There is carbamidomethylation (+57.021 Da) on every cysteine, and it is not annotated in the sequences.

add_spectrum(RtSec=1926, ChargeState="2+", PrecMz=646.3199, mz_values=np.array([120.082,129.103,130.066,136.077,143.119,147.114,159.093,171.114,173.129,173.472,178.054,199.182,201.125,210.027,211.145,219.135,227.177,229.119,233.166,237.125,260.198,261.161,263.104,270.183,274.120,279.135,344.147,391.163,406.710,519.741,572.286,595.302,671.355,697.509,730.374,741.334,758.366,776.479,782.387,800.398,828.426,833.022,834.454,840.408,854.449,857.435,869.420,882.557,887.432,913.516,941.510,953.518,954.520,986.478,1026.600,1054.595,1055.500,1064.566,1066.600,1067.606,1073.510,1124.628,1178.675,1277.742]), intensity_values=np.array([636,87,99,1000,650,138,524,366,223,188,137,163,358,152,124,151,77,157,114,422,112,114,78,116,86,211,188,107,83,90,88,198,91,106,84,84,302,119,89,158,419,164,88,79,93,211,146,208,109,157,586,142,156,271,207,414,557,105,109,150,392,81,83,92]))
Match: WSLAHYVESLS (confident, 99%)
Mods: none
Molecular formula: C60H86N14O18
Theoretical neutral mass: 1290.6245 Da
Cleavages seen: 6 of 10
Peptide ends: one end was not made by the enzyme
Residues the ladder does not order: W1-S2, L3-H5, L10-S11
Peak labels: {"Imm-Y": 136.077, "b9-H2O+": 1055.500, "Imm-W": 159.093, "b9+": 1073.510, "y2-H2O+": 201.125, "b6+": 758.366, "b8+": 986.478, "b7+": 857.435, "b5+": 595.302, "y2+": 219.135, "y8-H2O+": 887.432, "b2+": 274.120, "a6+": 730.374}

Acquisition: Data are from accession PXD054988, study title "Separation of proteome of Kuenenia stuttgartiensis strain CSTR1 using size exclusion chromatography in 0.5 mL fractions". This one is from Candidatus Kuenenia stuttgartensis. Conditions of this sample: run type: fraction series; strain: CSTR1; material: cell extract; extract: size exclusion fraction F3 (0.5 mL); fraction: F3. Protease: trypsin. Mass spectrometer: Orbitrap Fusion. Fragmentation method: HCD.